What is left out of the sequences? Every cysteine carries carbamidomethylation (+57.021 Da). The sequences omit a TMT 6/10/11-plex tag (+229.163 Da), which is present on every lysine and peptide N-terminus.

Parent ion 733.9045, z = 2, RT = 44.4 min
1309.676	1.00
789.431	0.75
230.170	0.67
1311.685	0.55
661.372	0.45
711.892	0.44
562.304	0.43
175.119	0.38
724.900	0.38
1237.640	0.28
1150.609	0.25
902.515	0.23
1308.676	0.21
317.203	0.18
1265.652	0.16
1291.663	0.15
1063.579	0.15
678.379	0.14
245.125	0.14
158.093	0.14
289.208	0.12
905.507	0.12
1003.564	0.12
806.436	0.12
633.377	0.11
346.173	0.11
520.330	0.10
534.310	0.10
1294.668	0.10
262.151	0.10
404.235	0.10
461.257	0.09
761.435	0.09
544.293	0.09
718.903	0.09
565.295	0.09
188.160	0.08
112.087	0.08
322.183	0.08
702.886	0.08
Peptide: SSGTVQLTTTSR [high]
Molecular formula: C57[13C]4H108N17[15N]O23; Intensity explained: 63%; Cleavage: one end was not made by the enzyme; Order taken from the database: none
Peaks accounted for: 175.119 -> y1 +R; 262.151 -> y2 +S; 565.295 -> y5 +TTT; 678.379 -> y6 +L; 806.436 -> y7 +Q; 905.507 -> y8 +V; 1063.579 -> y10 +GT; 1150.609 -> y11 +S; 317.203 -> b1 +S; 404.235 -> b2 +S; 461.257 -> b3 +G; 562.304 -> b4 +T; 661.372 -> b5 +V; 789.431 -> b6 +Q; 902.515 -> b7 +L; 1003.564 -> b8 +T; 158.093 -> y1-NH3; 245.125 -> y2-NH3; 346.173 -> y3-NH3; 544.293 -> b4-H2O; 289.208 -> a1; 534.310 -> a4; 633.377 -> a5; 761.435 -> a6; 724.900 -> prec-H2O^2; 112.087 -> Imm-R-NH3; 230.170 -> tag ion

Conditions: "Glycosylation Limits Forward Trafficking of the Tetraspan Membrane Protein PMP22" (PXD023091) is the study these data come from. Species sampled: Homo sapiens. Conditions of this sample: strain: HEK293; material: cell lysate; treatment: anti-myc co-immunoprecipitation (PMP22 bait); extract: anti-myc immunoprecipitate; method: TMT 6-plex, MudPIT LC-MS/MS. The protease used was trypsin. Which fragmentation method? HCD.